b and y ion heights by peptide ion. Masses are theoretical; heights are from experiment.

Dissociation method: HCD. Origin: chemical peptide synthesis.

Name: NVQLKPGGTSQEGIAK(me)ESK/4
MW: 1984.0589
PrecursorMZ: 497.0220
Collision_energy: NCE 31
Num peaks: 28
147.1128 4 y1
214.1186 20 b2
234.1448 21 y2
342.1772 5 b3
363.1874 1 y3
373.7240 8 y7++
438.2453 2 y8++
448.2534 1 b9++
468.2439 10 y14+++
502.2746 1 y9++
505.2980 4 y4
510.9423 11 y15+++
545.7906 8 y10++
548.6370 9 y16+++
576.3351 17 y5
591.3231 27 y17+++
596.3144 2 y11++
624.3459 4 y18+++
624.8251 4 y12++
653.3359 8 y13++
689.4192 5 y6
701.8622 100 y14++
746.4407 26 y7
765.9097 13 y15++
822.4518 2 y16++
875.4833 14 y8
1003.5419 2 y9
1090.5739 1 y10

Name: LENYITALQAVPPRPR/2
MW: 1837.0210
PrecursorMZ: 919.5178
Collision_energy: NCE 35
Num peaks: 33
175.1190 14 y1
243.1339 25 b2
272.1717 25 y2
357.1768 66 b3
428.2728 2 y3
460.7749 3 y8++
517.3169 3 y9++
520.2402 33 b4
525.3256 7 y4
552.8354 5 y10++
603.3593 11 y11++
622.3784 100 y5
633.3243 8 b5
659.9013 9 y12++
721.4468 15 y6
734.3719 5 b6
741.4330 11 y13++
792.4839 22 y7
798.4545 56 y14++
805.4091 12 b7
862.9758 13 y15++
918.4931 6 b8
920.5425 29 y8
1033.6265 23 y9
1046.5516 4 b9
1104.6637 20 y10
1117.5887 6 b10
1205.7113 37 y11
1216.6572 4 b11
1318.7954 11 y12
1481.8588 3 y13
1566.8639 3 b14
1595.9016 2 y14

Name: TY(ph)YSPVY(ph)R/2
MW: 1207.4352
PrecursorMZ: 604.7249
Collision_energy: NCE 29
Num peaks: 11
175.1190 13 y1
307.6385 4 y4++
345.0846 100 b2
418.1486 5 y2
508.1479 23 b3
517.2170 3 y3
595.1800 7 b4
614.2698 74 y4
701.3018 57 y5
864.3652 90 y6
1107.3948 5 y7

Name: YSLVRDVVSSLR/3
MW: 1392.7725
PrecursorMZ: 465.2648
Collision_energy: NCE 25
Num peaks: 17
175.1190 1 y1
231.6372 2 y4++
251.1026 10 b2
281.1714 1 y5++
367.6952 3 b6++
375.2350 3 y3
417.2294 3 b7++
462.2671 25 y4
466.2696 5 y8++
466.7636 2 b8++
515.8038 20 y9++
561.3355 11 y5
572.3458 79 y10++
615.8619 100 y11++
734.3832 4 b6
833.4516 9 b7
932.5200 1 b8

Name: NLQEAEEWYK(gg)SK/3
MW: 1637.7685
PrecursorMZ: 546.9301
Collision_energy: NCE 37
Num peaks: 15
147.1128 17 y1
228.1343 19 b2
234.1448 46 y2
356.1928 23 b3
476.2827 95 y3
485.2354 16 b4
556.2725 6 b5
639.3461 100 y4
685.3151 4 b6
703.3228 3 b10++
814.3577 3 b7
825.4254 42 y5
954.4680 17 y6
1083.5105 7 y7
1154.5476 8 y8

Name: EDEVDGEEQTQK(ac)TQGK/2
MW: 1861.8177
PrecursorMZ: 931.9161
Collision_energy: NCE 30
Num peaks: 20
147.1128 8 y1
204.1343 56 y2
245.0768 48 b2
332.1928 32 y3
374.1194 100 b3
433.2405 78 y4
473.1878 12 b4
588.2148 9 b5
603.3461 61 y5
645.2362 2 b6
731.4046 29 y6
745.3601 2 y13++
774.2788 7 b7
832.4523 57 y7
960.5109 33 y8
1089.5535 57 y9
1218.5961 15 y10
1275.6176 42 y11
1390.6445 55 y12
1489.7129 4 y13

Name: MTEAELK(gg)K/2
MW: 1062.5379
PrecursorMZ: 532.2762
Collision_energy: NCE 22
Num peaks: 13
147.1128 10 y1
233.0954 62 b2
362.1380 17 b3
389.2507 11 y2
416.2322 10 y6++
433.1751 10 b4
466.7560 28 y7++
502.3347 20 y3
562.2177 6 b5
631.3774 25 y4
702.4145 53 y5
831.4570 100 y6
932.5048 41 y7

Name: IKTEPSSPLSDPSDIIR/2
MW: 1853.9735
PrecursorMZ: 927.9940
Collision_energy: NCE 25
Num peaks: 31
175.1190 8 y1
242.1863 19 b2
288.2030 3 y2
343.2340 8 b3
401.2871 15 y3
472.2766 35 b4
516.3140 1 y4
556.8010 1 y10++
569.3293 2 b5
600.3170 2 y11++
656.3614 4 b6
692.3594 23 y13++
700.3988 100 y6
743.3934 16 b7
756.8807 3 y14++
807.4045 9 y15++
815.4258 5 y7
871.4520 13 y16++
902.4578 9 y8
953.5302 4 b9
1015.5419 1 y9
1040.5623 2 b10
1112.5946 31 y10
1155.5892 54 b11
1199.6266 6 y11
1286.6587 4 y12
1383.7114 66 y13
1454.7009 5 b14
1512.7540 7 y14
1613.8018 18 y15
1680.8690 3 b16

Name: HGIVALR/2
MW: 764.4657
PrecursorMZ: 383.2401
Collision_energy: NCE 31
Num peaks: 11
175.1190 24 y1
195.0876 37 b2
288.2030 2 y2
308.1717 8 b3
359.2401 7 y3
407.2401 4 b4
458.3085 19 y4
478.2773 7 b5
571.3926 23 y5
591.3613 1 b6
628.4141 100 y6

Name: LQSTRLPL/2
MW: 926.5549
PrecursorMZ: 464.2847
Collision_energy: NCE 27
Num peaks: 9
132.1019 12 y1
229.1547 15 y2
242.1499 22 b2
398.7374 17 b7++
407.7427 9 y7++
686.4196 100 y6
699.4148 5 b6
796.4676 7 b7
814.4781 21 y7

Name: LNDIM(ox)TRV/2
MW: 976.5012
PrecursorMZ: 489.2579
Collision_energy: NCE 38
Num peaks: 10
118.0863 4 y1
228.1343 44 b2
274.1874 20 y2
318.1809 2 y5++
343.1612 57 b3
375.2350 50 y3
522.2704 100 y4
635.3545 56 y5
750.3815 67 y6
864.4244 56 y7

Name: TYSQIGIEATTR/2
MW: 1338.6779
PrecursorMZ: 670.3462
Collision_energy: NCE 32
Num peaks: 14
175.1190 4 y1
265.1183 31 b2
276.1666 2 y2
352.1503 5 b3
377.2143 4 y3
448.2514 13 y4
480.2089 7 b4
577.2940 21 y5
593.2930 4 b5
690.3781 10 y6
747.3995 100 y7
860.4836 39 y8
988.5422 9 y9
1075.5742 38 y10

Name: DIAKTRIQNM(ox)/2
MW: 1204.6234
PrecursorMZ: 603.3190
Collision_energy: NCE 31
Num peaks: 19
166.0532 36 y1
229.1183 51 b2
280.0962 29 y2
300.1554 13 b3
408.1548 9 y3
453.7449 32 y7++
463.7745 4 b8++
489.2635 100 y8++
520.7960 20 b9++
529.2980 7 b5
545.8055 29 y9++
677.3399 11 y5
685.3992 12 b6
778.3876 72 y6
798.4832 13 b7
906.4825 32 y7
926.5418 24 b8
977.5197 47 y8
1040.5847 11 b9